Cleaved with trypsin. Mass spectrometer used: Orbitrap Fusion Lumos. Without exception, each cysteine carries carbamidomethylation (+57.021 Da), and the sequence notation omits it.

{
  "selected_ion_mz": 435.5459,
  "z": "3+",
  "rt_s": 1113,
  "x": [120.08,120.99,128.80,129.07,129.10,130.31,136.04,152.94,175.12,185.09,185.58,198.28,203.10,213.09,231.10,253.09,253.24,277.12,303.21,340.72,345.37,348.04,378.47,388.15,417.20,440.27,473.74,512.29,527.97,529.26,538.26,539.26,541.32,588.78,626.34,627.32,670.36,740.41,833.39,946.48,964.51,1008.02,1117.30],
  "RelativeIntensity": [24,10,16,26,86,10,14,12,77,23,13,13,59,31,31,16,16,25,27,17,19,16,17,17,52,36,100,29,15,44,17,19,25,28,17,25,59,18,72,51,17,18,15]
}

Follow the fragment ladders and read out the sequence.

The precursor, m/z 435.5459 with charge state 3+, has neutral mass 1303.616 Da.

Reading from the C-terminal end, the y series starts at water plus a proton (19.018):
y1 175.12: +156.10 = R
y2 303.21: +128.09 = K
y3 440.27: +137.06 = H
y4 541.32: +101.05 = T
y5 670.36: +129.04 = E
y6 833.39: +163.03 = M(+31.99)
y7 946.48: +113.09 = L/I
Beyond the last y ion, up to the whole peptide (MH+): 358.14 = a gap of unknown composition

The steps fix (358.14 Da)LM[Dioxidation]ETHKR, where a mass stands for residues that they leave open. L is written for L/I.

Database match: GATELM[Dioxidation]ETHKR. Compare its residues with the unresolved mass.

- GATE: calculated 358.149, observed 358.14
Total: 1303.619 Da calculated, 1303.616 Da from the precursor.

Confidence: 90%
Explained peaks:
y1 175.12
y2 303.21
y3 440.27
y4 541.32
y5 670.36
y6 833.39
y6^2 417.20
y7 946.48
y7^2 473.74
y8^2 538.26
y9^2 588.78
b2 129.07
y8-18^2 529.26
TE-28 internal 203.10
TE-18 internal 213.09
TE internal 231.10
LM[Dioxidation] internal 277.12